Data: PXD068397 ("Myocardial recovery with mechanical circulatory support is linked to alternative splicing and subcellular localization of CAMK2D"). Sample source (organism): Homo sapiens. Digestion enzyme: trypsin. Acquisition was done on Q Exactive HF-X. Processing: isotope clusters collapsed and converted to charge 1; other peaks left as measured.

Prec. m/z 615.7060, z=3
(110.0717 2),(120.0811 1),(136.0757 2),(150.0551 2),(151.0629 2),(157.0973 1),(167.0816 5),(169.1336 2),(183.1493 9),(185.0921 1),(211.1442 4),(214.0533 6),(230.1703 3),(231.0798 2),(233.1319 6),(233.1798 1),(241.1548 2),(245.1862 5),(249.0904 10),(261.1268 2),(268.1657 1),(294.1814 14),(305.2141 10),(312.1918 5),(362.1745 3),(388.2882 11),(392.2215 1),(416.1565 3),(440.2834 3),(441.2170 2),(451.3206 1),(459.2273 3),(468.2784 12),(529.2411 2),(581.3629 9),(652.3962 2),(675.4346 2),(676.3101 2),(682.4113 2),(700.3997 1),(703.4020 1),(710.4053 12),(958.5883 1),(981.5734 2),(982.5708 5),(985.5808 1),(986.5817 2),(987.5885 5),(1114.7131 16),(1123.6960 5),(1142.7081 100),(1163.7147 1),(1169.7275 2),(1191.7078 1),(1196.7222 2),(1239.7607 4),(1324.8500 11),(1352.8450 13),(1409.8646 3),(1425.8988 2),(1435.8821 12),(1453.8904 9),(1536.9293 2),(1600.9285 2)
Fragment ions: y2 at 245.19 | y3 at 392.22 | y6 at 703.40 | b1 at 468.28 | b2 at 581.36 | b3 at 710.41 | b4 at 1142.71 | b5 at 1239.76 | b6 at 1352.85 | b7 at 1453.89 | b8 at 1600.93 | b7-18 at 1435.88 | b8-64 at 1536.93 | a1 at 440.28 | a3 at 682.41 | a4 at 1114.71 | a6 at 1324.85 | a7 at 1425.90 | internal-PI-28 at 183.15 | internal-PI at 211.14 | internal-TM(ox)-18 at 231.08 | internal-M(ox)L-28 at 233.13 | internal-TM(ox) at 249.09 | internal-M(ox)L at 261.13 | internal-PIT-18 at 294.18 | internal-PIT at 312.19 | internal-ITM(ox) at 362.17 | internal-PITM(ox) at 459.23 | internal-LEK(tmtpro) at 675.43 | Y immonium at 136.08 | whole tag at 305.21
Putative IDs: {"(tmtpro)-YLEK(tmtpro)PITM(ox)LL": "99%"}
PTMs: a TMTpro tag on the N-terminus, a TMTpro tag on K4 and oxidation on M8; Calculated monoisotopic mass: 1844.0978 Da; Matched intensity: 77%; Protein match: Dihydrolipoyllysine-residue acetyltransferase component of pyruvate dehydrogenase complex, mitochondrial (DLAT, P10515); Position in protein: 638-647; Taxon: Homo sapiens; Precursor neutral mass: 1844.096 Da; Stretches of unproven order: none